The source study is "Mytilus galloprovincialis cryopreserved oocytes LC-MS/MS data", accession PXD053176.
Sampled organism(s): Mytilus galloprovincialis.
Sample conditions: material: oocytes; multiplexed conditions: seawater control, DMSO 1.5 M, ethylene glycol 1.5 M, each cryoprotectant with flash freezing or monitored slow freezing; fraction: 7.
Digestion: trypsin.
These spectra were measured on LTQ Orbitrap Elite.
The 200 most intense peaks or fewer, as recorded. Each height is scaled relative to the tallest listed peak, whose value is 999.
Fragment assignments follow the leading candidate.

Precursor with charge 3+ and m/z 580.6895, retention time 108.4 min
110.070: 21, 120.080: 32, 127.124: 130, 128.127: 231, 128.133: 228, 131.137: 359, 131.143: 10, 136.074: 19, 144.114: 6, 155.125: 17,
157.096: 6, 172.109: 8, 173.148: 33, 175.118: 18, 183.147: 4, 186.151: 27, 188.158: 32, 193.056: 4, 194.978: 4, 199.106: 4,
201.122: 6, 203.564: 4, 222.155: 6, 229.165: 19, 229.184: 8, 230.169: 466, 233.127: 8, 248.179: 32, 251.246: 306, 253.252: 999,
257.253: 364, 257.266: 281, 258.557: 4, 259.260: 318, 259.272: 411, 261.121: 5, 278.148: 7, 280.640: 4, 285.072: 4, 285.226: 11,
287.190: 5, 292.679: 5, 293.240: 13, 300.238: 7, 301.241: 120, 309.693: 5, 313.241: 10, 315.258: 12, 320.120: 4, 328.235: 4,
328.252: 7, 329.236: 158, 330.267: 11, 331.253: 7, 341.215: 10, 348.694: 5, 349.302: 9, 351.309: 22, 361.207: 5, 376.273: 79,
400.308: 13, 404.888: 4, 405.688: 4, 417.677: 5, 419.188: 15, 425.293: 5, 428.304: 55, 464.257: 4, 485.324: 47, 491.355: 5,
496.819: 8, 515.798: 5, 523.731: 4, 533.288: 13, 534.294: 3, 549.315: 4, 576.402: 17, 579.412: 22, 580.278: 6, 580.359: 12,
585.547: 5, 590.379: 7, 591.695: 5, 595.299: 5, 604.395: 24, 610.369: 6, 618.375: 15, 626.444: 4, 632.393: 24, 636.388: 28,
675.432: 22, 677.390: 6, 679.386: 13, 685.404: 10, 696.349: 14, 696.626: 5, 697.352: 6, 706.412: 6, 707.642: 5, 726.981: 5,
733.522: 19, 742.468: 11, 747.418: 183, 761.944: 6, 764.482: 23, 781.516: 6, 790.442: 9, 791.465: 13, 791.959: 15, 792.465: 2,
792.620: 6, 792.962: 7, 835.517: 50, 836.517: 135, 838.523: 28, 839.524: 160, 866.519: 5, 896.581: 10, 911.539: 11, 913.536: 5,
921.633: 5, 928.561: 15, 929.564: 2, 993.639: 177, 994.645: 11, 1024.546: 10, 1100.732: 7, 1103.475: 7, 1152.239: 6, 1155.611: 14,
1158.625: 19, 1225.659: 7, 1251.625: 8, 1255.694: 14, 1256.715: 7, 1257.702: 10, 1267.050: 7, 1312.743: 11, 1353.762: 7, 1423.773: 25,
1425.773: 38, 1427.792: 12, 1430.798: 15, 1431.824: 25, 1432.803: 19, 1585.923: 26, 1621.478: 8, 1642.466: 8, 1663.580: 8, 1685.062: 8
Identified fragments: 376.27 is y1 +K(+229.16), 733.52 is y2 +K(+229.16), 993.64 is y4 +PY, 706.41 is y8++, 329.24 is b1 +(+229.16)-V, 428.30 is b2 +V, 485.32 is b3 +G, 632.39 is b4 +F, 747.42 is b5 +D, 301.24 is a1, 400.31 is a2, 604.40 is a4, 120.08 is imm F, 136.07 is imm Y, 230.17 is whole tag, 127.12 is tag reporter, 128.13 is tag reporter, 128.13 is tag reporter, 131.14 is tag reporter, 131.14 is tag reporter, 994.65 is y4 iso1
Assignment: (+229.16)-VVGFDPYK(+229.16)K(+229.16) (firm)
Modifications: a TMT 6/10/11-plex tag on the N-terminus, a TMT 6/10/11-plex tag on K8 and a TMT 6/10/11-plex tag on K9 | Error: -7.1 ppm | Share of listed intensity explained: 36% | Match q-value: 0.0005 | Measured neutral mass: 1739.047 Da